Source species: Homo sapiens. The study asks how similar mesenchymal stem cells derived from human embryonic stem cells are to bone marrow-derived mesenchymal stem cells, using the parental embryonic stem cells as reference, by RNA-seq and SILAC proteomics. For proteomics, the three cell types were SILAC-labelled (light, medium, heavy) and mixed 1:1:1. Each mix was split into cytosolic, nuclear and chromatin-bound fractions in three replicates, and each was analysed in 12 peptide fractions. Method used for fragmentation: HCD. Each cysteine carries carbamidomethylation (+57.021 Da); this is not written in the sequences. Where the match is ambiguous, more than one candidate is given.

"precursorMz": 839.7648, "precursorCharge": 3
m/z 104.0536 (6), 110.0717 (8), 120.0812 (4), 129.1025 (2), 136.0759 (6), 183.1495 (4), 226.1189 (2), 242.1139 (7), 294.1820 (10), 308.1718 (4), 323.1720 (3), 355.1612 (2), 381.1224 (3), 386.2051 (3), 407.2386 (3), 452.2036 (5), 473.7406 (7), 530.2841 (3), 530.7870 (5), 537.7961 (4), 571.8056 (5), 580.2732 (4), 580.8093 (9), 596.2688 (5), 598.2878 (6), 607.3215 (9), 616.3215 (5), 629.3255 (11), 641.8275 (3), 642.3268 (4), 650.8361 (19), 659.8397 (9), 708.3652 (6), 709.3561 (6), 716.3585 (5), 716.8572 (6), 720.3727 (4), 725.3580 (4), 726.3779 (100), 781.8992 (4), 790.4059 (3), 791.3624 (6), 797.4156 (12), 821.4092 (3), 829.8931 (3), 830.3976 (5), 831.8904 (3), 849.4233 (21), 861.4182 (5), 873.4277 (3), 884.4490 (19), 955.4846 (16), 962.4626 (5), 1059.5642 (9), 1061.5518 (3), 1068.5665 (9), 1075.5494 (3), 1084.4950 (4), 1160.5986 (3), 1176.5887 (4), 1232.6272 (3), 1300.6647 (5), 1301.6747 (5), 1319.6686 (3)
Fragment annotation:
629.3255	y5
726.3779	y6 +P
797.4156	y7 +A
884.4490	y8 +S
955.4846	y9 +A
1068.5665	y10 +L
308.1718	b3 +AVH
407.2386	b4 +V
720.3727	b7 +QGQ
849.4233	b8 +E
473.7406	b9^2 +P
1059.5642	b10 +L
530.2841	b10^2
1160.5986	b11 +T
580.8093	b11^2
616.3215	b12^2 +A
659.8397	b13^2 +S
725.3580	b14^2 +M
781.8992	b15^2 +L
129.1025	y1-H2O
386.2051	y3-H2O
708.3652	y6-H2O
709.3561	y6-NH3
571.8056	b11-H2O^2
607.3215	b12-H2O^2
1300.6647	b13-H2O
650.8361	b13-H2O^2
716.3585	b14-H2O^2
716.8572	b14-NH3^2
226.1189	int. PQ
323.1720	int. PPQ
355.1612	int. QEP
580.2732	int. PPQEQ
104.0536	Imm-M
110.0717	Imm-H
530.7870	b10^2 isotope
1301.6747	b13-H2O isotope
Ranking:
1) AVHVQGQEPLTASMLASAPPQEQK, 0.99
Modified residues: none
Calculated mass: 2516.2693 Da
Backbone bonds with an ion: 15 of 23
Protein match: Polyadenylate-binding protein 1 (PABPC1, P11940)
Location: 536-559
Organism: Homo sapiens
Measured neutral mass: 2516.273 Da